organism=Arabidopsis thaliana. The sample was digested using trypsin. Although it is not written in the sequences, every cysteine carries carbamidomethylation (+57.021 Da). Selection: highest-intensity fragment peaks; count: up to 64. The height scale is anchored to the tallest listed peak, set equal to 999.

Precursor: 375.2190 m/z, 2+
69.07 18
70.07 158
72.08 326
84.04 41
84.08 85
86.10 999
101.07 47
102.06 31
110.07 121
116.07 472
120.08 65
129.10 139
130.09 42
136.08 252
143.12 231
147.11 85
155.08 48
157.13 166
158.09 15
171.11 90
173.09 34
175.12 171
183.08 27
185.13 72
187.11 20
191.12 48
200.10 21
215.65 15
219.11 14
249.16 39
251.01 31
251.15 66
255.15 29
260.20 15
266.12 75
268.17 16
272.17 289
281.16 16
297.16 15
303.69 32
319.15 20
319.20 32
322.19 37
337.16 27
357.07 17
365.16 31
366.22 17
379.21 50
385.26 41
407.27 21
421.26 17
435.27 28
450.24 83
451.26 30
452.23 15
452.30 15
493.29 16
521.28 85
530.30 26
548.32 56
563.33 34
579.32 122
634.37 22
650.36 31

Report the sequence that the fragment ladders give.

Precursor m/z 375.2190, charge 2+, neutral mass 748.423 Da.

The y ladder begins at 19.018 (water plus a proton) and is read from the C-terminus:
y1 116.07: +97.05 = P
y2 187.11: +71.04 = A
y4 452.23: +265.12 = a gap that may be H + Q (this step gives no order)
MH+ - last y ion: 297.20 = unidentified residues

b ions read from the N-terminal end; the starting point is a proton (1.007):
b2 185.13: +184.12 = a gap that may be A + L/I (this step gives no order)
b4 435.27: +250.14 = a gap that may be H + L/I (this step gives no order)
b5 563.33: +128.06 = Q
b6 634.37: +71.04 = A
Step from the final b ion to the whole peptide (MH+ - H2O): 97.05 = P

From b 185.13, y 452.23 and the neutral mass: 113.08 = L/I
From b 435.27, y 452.23 and the neutral mass: 137.06 = H

That gives {184.12}LHQAP; these steps do not settle the rest. I and L are not distinguished.

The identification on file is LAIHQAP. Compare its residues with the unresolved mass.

- LA: calculated 184.121, observed 184.12
Its calculated mass is 748.423 Da, and the precursor gives 748.423.

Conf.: 0.95
Fragment assignments:
70.07	imm. P
84.04	imm. Q-NH3
86.10	imm. L/I
101.07	imm. Q
110.07	imm. H
116.07	y1
157.13	a2
185.13	b2
187.11	y2
297.16	y3-H2O
322.19	internal-AIH
337.16	internal-HQA
366.22	prec-H2O^2
379.21	internal-IHQ
407.27	a4
435.27	b4
450.24	internal-AIHQ
452.23	y4
563.33	b5
634.37	b6